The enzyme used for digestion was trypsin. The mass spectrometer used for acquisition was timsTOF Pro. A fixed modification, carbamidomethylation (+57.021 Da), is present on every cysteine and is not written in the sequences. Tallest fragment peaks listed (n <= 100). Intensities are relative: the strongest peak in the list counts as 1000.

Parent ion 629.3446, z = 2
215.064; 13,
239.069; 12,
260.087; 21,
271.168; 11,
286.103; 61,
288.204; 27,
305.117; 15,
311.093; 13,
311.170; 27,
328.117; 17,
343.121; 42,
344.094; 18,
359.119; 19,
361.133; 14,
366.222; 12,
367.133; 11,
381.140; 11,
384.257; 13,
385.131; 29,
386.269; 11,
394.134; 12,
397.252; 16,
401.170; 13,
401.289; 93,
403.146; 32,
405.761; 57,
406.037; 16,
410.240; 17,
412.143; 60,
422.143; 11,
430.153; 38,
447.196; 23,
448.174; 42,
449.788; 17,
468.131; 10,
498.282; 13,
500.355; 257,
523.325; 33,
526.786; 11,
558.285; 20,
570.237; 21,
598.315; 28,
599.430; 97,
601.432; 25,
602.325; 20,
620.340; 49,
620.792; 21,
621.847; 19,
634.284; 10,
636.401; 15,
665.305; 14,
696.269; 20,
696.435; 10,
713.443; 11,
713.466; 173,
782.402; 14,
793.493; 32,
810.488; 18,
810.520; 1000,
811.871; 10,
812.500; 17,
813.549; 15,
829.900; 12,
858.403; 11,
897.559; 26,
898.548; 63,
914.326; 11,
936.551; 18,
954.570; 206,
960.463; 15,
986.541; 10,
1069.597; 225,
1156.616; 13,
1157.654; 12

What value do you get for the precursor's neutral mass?
The calculation (m/z − 1.00728) × 2 returns 1256.675 Da.

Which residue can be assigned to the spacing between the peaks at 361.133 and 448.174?
The step is 87.041; serine (S) has residue mass 87.032 and matches it.

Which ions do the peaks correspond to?
288.20 y2 | 401.29 y3 | 500.36 y4 | 599.43 y5 | 713.47 y6 | 810.52 y7 | 405.76 y7(2+) | 897.56 y8 | 954.57 y9 | 1069.60 y10 | 1156.62 y11 | 361.13 b4 | 448.17 b5 | 384.26 y3-NH3 | 696.44 y6-NH3 | 793.49 y7-NH3 | 397.25 y7-NH3(2+) | 936.55 y9-H2O | 526.79 y10-NH3(2+) | 286.10 b3-H2O | 343.12 b4-H2O | 430.15 b5-H2O | 620.34 p-H2O(2+) | 260.09 internal SDG | 311.17 internal PNV | 410.24 internal PNVV | 523.33 internal PNVVL

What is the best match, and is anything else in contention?
TSDGSPNVVLIR
Match probability: 0.99

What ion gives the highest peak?
The ion at m/z 810.520 is y7, corresponding to the last 7 residues (PNVVLIR), charge 1+.

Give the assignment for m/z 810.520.
mz=810.520; ion=y7; description=the last 7 residues (PNVVLIR), charge 1+

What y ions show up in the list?
y2, y3, y4, y5, y6, y7, y8, y9, y10 and y11.

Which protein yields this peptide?
Meiotically up-regulated gene 86 protein (mug86, O14201), residues 235 to 246.